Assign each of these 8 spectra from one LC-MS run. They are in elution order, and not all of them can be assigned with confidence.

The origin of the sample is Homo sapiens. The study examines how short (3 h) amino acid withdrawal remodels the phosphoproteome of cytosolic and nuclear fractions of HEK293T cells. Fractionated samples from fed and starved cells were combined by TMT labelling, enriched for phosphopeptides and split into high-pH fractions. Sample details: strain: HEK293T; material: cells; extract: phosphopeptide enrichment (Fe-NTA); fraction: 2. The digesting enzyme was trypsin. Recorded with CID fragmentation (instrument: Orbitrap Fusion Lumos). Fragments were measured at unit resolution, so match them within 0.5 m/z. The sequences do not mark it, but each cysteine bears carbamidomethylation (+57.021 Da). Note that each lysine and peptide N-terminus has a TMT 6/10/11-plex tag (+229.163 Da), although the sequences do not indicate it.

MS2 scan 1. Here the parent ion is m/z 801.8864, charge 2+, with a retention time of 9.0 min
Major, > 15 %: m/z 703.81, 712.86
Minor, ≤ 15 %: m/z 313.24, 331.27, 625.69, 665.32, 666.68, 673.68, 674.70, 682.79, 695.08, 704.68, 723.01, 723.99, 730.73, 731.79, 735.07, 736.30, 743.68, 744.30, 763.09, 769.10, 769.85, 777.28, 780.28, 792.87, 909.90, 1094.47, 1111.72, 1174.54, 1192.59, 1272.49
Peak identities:
  792.87 p-H2O^2
  1272.49 b8
  331.27 y2
  1174.54 b8-H3PO4
Candidates, best first:
1. S(ph)RS(ph)PLLNDRR (0.60)
2. another sequence or form (0.40)

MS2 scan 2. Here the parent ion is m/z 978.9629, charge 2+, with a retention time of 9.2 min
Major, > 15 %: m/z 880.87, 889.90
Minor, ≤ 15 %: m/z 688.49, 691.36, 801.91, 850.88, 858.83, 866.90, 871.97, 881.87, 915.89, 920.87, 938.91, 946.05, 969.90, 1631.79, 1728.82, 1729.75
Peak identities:
  969.90 p-H2O^2
  691.36 y4
  688.49 b2
Candidates, best first:
1. TKS(ph)DES(ph)GEEK (0.80)
2. T(ph)KSDES(ph)GEEK (0.05)
These differ only in where the modification sits.

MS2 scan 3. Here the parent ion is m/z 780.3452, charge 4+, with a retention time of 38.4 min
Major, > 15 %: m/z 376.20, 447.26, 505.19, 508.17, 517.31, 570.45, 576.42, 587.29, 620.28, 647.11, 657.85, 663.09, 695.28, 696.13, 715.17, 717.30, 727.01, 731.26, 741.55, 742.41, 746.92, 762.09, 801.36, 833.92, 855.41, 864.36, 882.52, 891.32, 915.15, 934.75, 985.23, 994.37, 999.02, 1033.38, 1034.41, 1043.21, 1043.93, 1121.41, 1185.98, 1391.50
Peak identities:
  517.31 y8^2
  915.15 b14^2
  376.20 y1
  864.36 y15^2
  1043.21 b17^2 or b18-H3PO4^2
  1033.38 y8
  994.37 b16^2 or b17-H3PO4^2
  447.26 y2
  855.41 b5
  1034.41 y8 13C
  717.30 y5-NH3
  1391.50 b10
  576.42 y3
Candidates, best first:
1. QENS(ph)SNSS(ph)PAPEPNSAVPSDGTEAK (0.25)
2. QENSS(ph)NSS(ph)PAPEPNSAVPSDGTEAK (0.20)
3. QENSSNS(ph)S(ph)PAPEPNSAVPSDGTEAK (0.20)
4. QENS(ph)SNS(ph)SPAPEPNSAVPSDGTEAK (0.10)
5. another sequence or form (0.25)
These differ only in where the modification sits.

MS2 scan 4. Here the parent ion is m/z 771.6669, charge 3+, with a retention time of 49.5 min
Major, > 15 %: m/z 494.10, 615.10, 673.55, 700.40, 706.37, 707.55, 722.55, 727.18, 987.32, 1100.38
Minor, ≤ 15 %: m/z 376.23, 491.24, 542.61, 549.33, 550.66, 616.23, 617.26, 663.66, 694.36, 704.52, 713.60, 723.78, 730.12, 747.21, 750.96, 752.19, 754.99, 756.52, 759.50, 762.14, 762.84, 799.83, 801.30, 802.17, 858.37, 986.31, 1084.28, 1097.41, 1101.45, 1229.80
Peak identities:
  987.32 b8
  615.10 b10^2 or y9-H3PO4^2
  1100.38 b9
  494.10 b8^2
  491.24 y2
  801.30 b6
  799.83 b13^2
  747.21 b12-H2O^2
  376.23 y1
  756.52 b12^2 or y11^2
  1084.28 y7
  730.12 b5
  750.96 b13-H3PO4^2
  550.66 b9^2
  858.37 b7
  663.66 y9^2
  542.61 y7^2
  986.31 y7-H3PO4
  1101.45 b9 13C
Candidates, best first:
1. DGLTNAGELES(ph)DSGS(ph)DK (0.80)
2. DGLTNAGELESDS(ph)GS(ph)DK (0.15)
These differ only in where the modification sits.

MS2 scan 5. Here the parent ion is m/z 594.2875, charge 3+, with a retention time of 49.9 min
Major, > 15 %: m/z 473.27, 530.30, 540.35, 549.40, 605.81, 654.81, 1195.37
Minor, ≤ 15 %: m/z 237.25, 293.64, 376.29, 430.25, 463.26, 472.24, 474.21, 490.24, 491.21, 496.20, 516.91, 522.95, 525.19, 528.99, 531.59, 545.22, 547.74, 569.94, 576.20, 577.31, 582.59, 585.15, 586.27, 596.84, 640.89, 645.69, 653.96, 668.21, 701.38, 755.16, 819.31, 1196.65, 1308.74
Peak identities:
  473.27 y2
  654.81 b10^2
  549.40 b9-H3PO4^2
  605.81 b10-H3PO4^2
  1195.37 b9
  237.25 y2^2
  474.21 y2 13C
  376.29 y1
  531.59 b8-H2O^2
  645.69 b10-H2O^2
  463.26 b7-H3PO4^2
  293.64 y3^2
  701.38 y4
  755.16 b5
  668.21 b4
Candidates, best first:
1. TVS(ph)ASS(ph)TGDLPK (0.30)
2. T(ph)VSASS(ph)TGDLPK (0.20)
3. TVSAS(ph)S(ph)TGDLPK (0.15)
4. TVS(ph)AS(ph)STGDLPK (0.10)
5. another sequence or form (0.25)
These differ only in where the modification sits.

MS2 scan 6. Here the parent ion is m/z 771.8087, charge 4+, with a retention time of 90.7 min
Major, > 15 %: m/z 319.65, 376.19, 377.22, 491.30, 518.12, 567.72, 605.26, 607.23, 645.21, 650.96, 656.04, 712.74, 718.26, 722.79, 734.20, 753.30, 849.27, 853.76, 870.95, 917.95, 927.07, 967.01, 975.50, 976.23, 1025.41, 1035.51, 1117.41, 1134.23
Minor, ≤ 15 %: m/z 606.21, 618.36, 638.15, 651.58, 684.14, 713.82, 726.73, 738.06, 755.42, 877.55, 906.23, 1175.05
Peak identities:
  1035.51 b7
  927.07 y13-H3PO4^2
  734.20 b4
  491.30 y2
  975.50 y13^2
  1025.41 y14^2
  377.22 y4^2
  853.76 y11^2
  607.23 y8-H3PO4^2
  605.26 b3
  376.19 y1
  753.30 y4
  849.27 b5
  1117.41 b17-H3PO4^2
  712.74 y9^2
  319.65 y3^2
  1175.05 b18-H3PO4^2
  638.15 y3
  906.23 b6
  606.21 b3 13C
Candidates, best first:
1. EFVEDGEVDES(ph)DIS(ph)DFEDM(ox)DK (0.99)
Residues whose order the peaks leave open: E1-V3, D9-E10, S11-D12, I13-E17

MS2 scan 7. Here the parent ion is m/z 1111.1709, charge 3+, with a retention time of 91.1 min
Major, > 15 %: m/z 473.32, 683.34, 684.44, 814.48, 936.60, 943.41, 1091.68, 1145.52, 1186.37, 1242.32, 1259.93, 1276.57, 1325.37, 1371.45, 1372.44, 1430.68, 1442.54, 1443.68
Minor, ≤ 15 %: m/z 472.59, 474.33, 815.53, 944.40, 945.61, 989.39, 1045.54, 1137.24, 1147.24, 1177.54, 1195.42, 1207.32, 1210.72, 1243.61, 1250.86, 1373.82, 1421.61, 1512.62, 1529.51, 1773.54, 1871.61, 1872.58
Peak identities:
  683.34 y4
  473.32 y2
  1259.93 b20^2
  943.41 y6
  1325.37 b21^2
  1442.54 b10
  684.44 y4 13C
  814.48 y5
  1443.68 b10 13C
  1371.45 b9
  1242.32 b8
  1145.52 b18^2
  1372.44 b9 13C
  936.60 b14^2 or y15-H2O^2
  1872.58 b14 13C
  1871.61 b14
  1210.72 b20-H3PO4^2
  474.33 y2 13C
  944.40 y6 13C
  815.53 y5 13C
  1250.86 b20-H2O^2 or b20-NH3^2
  1045.54 y17^2
  472.59 y6^2
  1529.51 b11
  1773.54 b14-H3PO4
  1195.42 b19^2
Candidates, best first:
1. EEEEDS(ph)TIEASDQVSDDTVEMPLPK (0.65)
2. EEEEDST(ph)IEASDQVSDDTVEMPLPK (0.20)
These differ only in where the modification sits.

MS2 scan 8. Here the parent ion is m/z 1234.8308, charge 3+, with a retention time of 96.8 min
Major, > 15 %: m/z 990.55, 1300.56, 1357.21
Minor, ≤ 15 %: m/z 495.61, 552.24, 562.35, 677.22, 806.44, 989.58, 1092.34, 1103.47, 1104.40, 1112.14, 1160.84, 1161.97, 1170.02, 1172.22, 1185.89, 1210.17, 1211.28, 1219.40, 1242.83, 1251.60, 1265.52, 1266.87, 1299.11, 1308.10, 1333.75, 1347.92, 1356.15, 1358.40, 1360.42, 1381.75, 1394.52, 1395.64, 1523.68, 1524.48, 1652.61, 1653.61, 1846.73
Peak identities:
  990.55 y6
  1357.21 b19^2
  1300.56 b18^2
  1308.10 b19-H3PO4^2
  1265.52 b8
  1652.61 b11
  1170.02 b17-H3PO4^2
  1251.60 b18-H3PO4^2
  1394.52 b9
  1523.68 b10
  1103.47 y7
  1381.75 y9
  495.61 y6^2
  1395.64 b9 13C
  562.35 y2
  1653.61 b11 13C
  1524.48 b10 13C
  806.44 y4
  1104.40 y7 13C
Candidates, best first:
1. Y(ph)FDTNSEVEEES(ph)EEDEDYIPSEDWK (0.65)
2. YFDTNS(ph)EVEEES(ph)EEDEDYIPSEDWK (0.20)
3. YFDT(ph)NSEVEEES(ph)EEDEDYIPSEDWK (0.10)
These differ only in where the modification sits.